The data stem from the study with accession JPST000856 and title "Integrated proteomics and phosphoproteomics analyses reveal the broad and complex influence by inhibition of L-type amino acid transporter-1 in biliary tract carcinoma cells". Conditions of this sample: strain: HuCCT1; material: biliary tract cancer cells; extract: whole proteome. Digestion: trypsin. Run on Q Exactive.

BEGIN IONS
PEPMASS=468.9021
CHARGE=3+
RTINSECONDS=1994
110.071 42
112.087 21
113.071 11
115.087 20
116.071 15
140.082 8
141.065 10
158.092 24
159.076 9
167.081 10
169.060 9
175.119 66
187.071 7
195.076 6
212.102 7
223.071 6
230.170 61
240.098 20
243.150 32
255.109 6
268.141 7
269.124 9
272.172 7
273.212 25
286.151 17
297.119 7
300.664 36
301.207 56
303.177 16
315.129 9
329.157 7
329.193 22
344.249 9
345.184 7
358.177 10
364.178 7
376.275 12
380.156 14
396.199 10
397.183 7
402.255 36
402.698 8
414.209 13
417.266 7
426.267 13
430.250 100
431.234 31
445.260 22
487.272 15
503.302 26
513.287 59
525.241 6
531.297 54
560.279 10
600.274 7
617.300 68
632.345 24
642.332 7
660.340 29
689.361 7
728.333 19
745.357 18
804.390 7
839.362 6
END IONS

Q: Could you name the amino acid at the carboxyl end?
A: Arginine, i.e. R.

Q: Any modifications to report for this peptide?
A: Yes, namely a TMT 6/10/11-plex tag on the N-terminus.

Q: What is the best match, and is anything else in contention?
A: (+229.16)-AETEQGEQQR
Assignment confidence: 0.99
Lower-ranked matches: none close

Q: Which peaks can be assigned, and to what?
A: 175.119 y1, 303.177 y2, 431.234 y3, 560.279 y4, 617.300 y5, 745.357 y6, 301.207 b1, 430.250 b2, 531.297 b3, 660.340 b4, 158.092 y1-NH3, 286.151 y2-NH3, 414.209 y3-NH3, 600.274 y5-NH3, 728.333 y6-NH3, 364.178 y6-H2O++, 513.287 b3-H2O, 642.332 b4-H2O, 273.212 a1, 402.255 a2, 503.302 a3, 632.345 a4, 159.076 internal-GE-CO, 169.060 internal-GE-H2O, 187.071 internal-GE, 297.119 internal-EQG-H2O, 315.129 internal-EQG, 112.087 immonium R-NH3, 230.170 whole tag